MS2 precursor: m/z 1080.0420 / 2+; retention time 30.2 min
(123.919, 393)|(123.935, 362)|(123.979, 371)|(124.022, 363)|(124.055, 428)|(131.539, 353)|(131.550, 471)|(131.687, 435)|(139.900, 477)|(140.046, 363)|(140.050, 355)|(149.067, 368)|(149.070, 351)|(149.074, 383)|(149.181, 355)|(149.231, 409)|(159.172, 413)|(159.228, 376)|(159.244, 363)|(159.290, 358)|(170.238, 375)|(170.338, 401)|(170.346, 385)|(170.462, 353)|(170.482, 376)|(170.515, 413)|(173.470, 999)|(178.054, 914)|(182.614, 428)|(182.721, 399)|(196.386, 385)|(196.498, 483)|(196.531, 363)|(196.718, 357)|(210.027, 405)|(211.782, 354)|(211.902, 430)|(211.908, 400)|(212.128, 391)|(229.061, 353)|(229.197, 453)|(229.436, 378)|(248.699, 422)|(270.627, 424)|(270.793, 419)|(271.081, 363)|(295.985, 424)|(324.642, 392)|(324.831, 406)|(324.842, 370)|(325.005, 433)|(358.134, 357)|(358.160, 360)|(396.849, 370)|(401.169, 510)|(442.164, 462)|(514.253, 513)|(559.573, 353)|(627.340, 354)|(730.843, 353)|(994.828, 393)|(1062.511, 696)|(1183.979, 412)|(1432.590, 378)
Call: AAEEIILDEISTGAQNDIEK
Conf.: 60%
Precursor neutral mass: 2158.069 Da
Peak labels:
b4: 401.169
b5: 514.253
b6: 627.340
y10: 1062.511

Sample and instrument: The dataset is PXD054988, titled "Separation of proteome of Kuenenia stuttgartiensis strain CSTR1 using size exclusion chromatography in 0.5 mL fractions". The sample was prepared from Candidatus Kuenenia stuttgartensis. Recorded for this sample: run type: fraction series; strain: CSTR1; material: cell extract; extract: size exclusion fraction F18 (0.5 mL); fraction: F18. Proteolytic enzyme: trypsin. Which instrument and fragmentation? Orbitrap Fusion and HCD.